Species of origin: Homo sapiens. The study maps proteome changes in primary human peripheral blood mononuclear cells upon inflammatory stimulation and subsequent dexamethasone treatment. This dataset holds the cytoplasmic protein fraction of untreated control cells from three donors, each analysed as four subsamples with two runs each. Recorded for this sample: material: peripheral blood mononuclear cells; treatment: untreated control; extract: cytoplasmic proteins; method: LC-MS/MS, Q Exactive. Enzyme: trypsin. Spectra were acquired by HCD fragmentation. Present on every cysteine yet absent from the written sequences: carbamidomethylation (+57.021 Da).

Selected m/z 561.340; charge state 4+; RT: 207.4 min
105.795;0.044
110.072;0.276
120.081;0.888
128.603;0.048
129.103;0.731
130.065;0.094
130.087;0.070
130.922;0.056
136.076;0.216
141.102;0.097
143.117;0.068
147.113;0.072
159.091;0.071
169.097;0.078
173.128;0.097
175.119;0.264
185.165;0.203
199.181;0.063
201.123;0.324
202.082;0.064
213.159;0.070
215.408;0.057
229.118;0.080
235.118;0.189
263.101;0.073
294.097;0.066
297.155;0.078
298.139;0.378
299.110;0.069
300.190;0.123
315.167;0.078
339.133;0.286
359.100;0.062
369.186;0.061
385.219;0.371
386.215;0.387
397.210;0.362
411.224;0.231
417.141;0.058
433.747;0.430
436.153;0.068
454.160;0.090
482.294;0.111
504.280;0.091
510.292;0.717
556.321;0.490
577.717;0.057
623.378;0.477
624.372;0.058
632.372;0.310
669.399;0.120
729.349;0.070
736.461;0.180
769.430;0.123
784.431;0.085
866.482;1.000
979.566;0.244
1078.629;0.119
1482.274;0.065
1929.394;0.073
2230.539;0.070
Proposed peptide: IPAEVLILNSIVLPHKELSR isolated at M+1, probability 90%
Mods: none | Chemical formula: C103H177N27O28 | Monoisotopic mass: 2240.3256 Da | Backbone bonds with an ion: 11 of 19 | Source protein: Mannose-1-phosphate guanylyltransferase regulatory subunit alpha (GMPPA, Q96IJ6) | Residues: 393-412 | Observed mass: 2241.331 Da (M+1 peak)
Peak assignments: 175.119 y1 +R | 504.280 y4 +ELS | 632.372 y5 +K | 769.430 y6 +H | 385.219 y6²⁺ | 866.482 y7 +P | 433.747 y7²⁺ | 979.566 y8 +L | 1078.629 y9 +V | 411.224 b4 | 510.292 b5 +V | 623.378 b6 +L | 736.461 b7 +I | 482.294 a5 | 141.102 PA-CO internal | 169.097 PA internal | 173.128 SI-CO internal | 185.165 VL-CO internal | 201.123 SI internal | 202.082 NS internal | 213.159 VL internal | 229.118 EV internal | 235.118 PH internal | 297.155 LNS-H2O internal | 298.139 PAE internal | 300.190 SIV internal | 315.167 LNS internal | 397.210 PAEV internal | 110.072 H immonium